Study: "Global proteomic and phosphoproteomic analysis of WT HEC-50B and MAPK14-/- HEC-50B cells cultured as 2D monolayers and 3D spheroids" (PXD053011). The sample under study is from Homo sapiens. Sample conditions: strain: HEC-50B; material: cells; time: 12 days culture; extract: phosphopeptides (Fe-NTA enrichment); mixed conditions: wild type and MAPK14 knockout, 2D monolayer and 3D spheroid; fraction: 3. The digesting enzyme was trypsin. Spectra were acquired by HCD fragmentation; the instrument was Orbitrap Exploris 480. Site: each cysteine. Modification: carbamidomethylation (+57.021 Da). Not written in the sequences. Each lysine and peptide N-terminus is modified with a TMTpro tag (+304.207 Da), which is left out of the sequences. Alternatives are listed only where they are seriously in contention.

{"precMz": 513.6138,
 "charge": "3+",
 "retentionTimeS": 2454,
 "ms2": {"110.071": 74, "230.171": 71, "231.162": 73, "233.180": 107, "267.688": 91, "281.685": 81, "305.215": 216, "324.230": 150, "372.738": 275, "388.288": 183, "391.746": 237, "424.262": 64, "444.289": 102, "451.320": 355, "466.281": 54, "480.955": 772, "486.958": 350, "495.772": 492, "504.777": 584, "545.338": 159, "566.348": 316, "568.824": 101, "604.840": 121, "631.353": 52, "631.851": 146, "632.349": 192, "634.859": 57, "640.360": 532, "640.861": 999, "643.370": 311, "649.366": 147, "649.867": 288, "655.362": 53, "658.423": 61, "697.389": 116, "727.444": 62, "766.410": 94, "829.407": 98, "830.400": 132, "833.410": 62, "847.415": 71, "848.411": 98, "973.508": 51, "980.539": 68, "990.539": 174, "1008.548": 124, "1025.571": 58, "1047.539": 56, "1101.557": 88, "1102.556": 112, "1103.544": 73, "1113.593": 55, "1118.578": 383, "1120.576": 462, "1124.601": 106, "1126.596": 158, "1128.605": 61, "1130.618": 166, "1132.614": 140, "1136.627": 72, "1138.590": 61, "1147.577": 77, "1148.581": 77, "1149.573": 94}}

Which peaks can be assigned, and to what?
451.32 is y1; 566.35 is y2; 697.39 is y3; 231.16 is b1 2+; 281.69 is b2 2+; 766.41 is y4-H3PO4; 980.54 is y6-H3PO4; 545.34 is b2-NH3; 658.42 is b3-NH3; 372.74 is b4-H3PO4 2+; 990.54 is b6-H3PO4; 495.77 is b6-H3PO4 2+; 480.96 is precursor-H3PO4 3+; 305.22 is cleaved tag

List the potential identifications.
RTLS(ph)MDK
ID confidence: 99%